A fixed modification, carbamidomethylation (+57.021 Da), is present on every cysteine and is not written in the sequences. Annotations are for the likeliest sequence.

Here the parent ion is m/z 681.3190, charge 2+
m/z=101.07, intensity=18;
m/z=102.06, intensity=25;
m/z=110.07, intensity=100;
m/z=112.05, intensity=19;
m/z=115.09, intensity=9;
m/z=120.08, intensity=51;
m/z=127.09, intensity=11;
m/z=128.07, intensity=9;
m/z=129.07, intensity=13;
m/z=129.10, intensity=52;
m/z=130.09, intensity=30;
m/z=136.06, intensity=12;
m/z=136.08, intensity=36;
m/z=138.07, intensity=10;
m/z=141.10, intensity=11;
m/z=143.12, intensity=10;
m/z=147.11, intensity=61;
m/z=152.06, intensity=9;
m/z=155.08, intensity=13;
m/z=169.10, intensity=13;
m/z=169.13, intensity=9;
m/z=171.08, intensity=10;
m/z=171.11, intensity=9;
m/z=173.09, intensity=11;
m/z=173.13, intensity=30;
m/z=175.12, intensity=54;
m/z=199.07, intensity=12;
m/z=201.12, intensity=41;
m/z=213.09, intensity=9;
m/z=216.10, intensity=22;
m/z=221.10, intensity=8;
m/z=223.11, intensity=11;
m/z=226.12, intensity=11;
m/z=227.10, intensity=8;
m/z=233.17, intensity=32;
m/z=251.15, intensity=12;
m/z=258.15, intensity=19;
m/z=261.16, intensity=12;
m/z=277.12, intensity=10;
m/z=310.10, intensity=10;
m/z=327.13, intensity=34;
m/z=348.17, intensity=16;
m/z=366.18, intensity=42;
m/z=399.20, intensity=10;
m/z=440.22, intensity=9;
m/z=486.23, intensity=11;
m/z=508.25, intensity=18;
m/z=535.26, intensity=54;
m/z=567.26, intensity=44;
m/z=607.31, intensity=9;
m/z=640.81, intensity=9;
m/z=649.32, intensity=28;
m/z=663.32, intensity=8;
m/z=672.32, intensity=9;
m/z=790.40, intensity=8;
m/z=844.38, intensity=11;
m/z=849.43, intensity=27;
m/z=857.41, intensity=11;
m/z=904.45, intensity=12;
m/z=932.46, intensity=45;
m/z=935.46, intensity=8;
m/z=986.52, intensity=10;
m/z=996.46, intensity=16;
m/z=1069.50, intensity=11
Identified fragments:
101.07  immonium Q
102.06  immonium E
110.07  immonium H
120.08  immonium F
175.12  y1
201.12  a2
348.17  b3-H2O
366.18  b3
399.20  int NQVG
508.25  y4
535.26  y9-CH4SO++
567.26  y9++
607.31  y5
649.32  parent-CH4SO++
672.32  parent-H2O++
849.43  y7
932.46  y8-CH4SO
996.46  y8
Peptide: DIHM[+15.9949]NQVGFER
Conf.: 0.99
Modified residues: oxidation on M4
Molecular formula: C57H88N18O19S
Calculated mass: 1360.6194 Da
Precursor mass error: +3.0 ppm
Matched intensity: 46%
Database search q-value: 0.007
Taxon: Caenorhabditis elegans
Precursor neutral mass: 1360.623 Da

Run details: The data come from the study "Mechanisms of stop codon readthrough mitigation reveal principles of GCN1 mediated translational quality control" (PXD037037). The study's record names Caenorhabditis elegans and Homo sapiens. The protease used was trypsin. The instrument was Q Exactive HF, and the fragmentation method was HCD.